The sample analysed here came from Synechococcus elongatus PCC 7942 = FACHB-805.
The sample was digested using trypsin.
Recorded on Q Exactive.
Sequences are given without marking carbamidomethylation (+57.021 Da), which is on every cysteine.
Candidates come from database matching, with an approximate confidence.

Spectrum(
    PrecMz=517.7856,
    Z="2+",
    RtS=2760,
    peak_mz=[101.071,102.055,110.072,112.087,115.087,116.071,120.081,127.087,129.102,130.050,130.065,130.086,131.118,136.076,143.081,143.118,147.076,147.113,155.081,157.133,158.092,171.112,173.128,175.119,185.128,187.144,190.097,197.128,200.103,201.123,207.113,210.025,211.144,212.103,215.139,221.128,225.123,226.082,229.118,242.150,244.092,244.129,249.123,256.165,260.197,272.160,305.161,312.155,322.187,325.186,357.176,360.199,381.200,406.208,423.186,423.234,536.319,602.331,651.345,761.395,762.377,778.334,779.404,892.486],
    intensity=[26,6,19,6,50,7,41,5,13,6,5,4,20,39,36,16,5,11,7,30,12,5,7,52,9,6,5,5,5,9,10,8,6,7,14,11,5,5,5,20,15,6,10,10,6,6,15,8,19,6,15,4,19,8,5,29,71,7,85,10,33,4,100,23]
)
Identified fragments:
mz,ion
101.071,Imm-Q
112.087,Imm-R-NH3
115.087,a2
120.081,Imm-F
143.081,b2
157.133,internal AI-CO
158.092,y1-NH3
175.119,y1
185.128,internal AI
187.144,internal LT-CO
197.128,internal LT-H2O
201.123,internal DL-CO
215.139,internal LT
221.128,internal TF-CO
229.118,internal DL
242.150,internal IQ
244.092,internal QD
249.123,internal TF
256.165,b3
305.161,y2-NH3
322.187,y2
357.176,internal IQD
381.200,y6-H2O++
406.208,y3-NH3
423.234,y3
536.319,y4
651.345,y5
761.395,y6-H2O
762.377,y6-NH3
779.404,y6
892.486,y7
Sequence: AAIQDLTFR (0.99)
Calculated mass: 1033.5556 Da
Share of listed intensity explained: 74%
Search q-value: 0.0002
Neutral mass: 1033.557 Da